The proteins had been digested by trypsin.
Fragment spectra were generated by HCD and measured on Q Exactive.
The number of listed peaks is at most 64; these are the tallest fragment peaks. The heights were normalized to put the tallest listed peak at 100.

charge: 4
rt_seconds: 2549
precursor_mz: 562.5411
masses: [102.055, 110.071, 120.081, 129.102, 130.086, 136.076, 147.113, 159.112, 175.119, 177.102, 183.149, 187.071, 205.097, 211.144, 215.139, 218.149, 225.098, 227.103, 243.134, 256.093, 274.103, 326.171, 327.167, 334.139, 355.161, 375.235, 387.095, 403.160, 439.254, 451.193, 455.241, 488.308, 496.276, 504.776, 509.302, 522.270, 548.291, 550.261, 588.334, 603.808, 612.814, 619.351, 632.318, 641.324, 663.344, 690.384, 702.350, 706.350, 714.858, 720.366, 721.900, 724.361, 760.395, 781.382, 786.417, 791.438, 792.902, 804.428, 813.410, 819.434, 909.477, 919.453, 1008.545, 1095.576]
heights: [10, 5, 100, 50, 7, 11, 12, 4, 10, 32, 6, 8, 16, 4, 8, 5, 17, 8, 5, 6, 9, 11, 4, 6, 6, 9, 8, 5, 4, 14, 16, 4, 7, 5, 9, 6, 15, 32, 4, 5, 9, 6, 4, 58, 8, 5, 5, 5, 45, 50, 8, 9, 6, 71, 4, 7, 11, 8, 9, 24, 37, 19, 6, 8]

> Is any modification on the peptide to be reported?
No modification to report.

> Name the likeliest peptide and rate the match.
SHPEVIGVFGESVKGYGEVTR (99%)

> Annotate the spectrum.
y1 at 175.119 | y3 at 375.235 | y6 at 724.361 | y7 at 781.382 | y8 at 909.477 | y8++ at 455.241 | y9 at 1008.545 | y9++ at 504.776 | y10 at 1095.576 | y10++ at 548.291 | y11++ at 612.814 | y12++ at 641.324 | y13++ at 714.858 | y15++ at 792.902 | b2 at 225.098 | b4 at 451.193 | b5 at 550.261 | b6 at 663.344 | b7 at 720.366 | b8 at 819.434 | y6-H2O at 706.350 | y11-H2O++ at 603.808 | y12-H2O++ at 632.318 | b7-H2O at 702.350 | a5 at 522.270 | a8 at 791.438 | FG-CO internal at 177.102 | GE internal at 187.071 | FG internal at 205.097 | PE internal at 227.103 | GES-H2O internal at 256.093 | GES internal at 274.103 | PEV internal at 326.171 | FGE internal at 334.139 | PEVI internal at 439.254 | PEVIG internal at 496.276 | immonium E at 102.055 | immonium H at 110.071 | immonium F at 120.081 | immonium Y at 136.076

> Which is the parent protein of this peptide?
Mitochondrial import inner membrane translocase subunit Tim21 (TIMM21, Q9BVV7), residues 151 to 171.